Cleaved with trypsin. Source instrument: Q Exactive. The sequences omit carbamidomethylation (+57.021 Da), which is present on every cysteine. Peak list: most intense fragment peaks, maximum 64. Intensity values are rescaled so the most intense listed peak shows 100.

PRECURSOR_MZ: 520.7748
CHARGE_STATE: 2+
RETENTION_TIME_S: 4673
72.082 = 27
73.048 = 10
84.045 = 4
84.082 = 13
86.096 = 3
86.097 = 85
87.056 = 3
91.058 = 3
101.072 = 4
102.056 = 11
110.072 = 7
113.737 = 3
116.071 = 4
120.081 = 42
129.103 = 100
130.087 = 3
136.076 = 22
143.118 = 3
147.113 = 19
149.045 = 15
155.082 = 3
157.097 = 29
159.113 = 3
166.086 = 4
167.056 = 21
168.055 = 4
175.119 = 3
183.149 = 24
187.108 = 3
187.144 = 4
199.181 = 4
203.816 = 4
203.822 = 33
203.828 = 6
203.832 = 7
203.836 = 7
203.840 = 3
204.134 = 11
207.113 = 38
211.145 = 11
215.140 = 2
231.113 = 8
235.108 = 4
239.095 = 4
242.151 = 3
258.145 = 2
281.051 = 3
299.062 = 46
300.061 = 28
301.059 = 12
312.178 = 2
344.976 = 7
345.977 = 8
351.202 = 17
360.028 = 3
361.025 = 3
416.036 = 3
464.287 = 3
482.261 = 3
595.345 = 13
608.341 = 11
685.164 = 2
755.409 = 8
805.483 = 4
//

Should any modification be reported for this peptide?
No.

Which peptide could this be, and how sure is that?
GVEFGSLFGK [0.99]

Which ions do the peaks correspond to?
72.082 [Imm-V], 84.045 [Imm-E-H2O], 84.082 [Imm-K-NH3], 86.096 [Imm-L/I], 102.056 [Imm-E], 120.081 [Imm-F], 129.103 [a2], 130.087 [y1-NH3], 147.113 [y1], 157.097 [b2], 187.108 [y2-NH3], 204.134 [y2], 258.145 [a3], 351.202 [y3], 464.287 [y4], 608.341 [y6], 755.409 [y7]

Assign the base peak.
At m/z 129.103: a2, corresponding to the first 2 residues (GV), charge 1+, minus CO.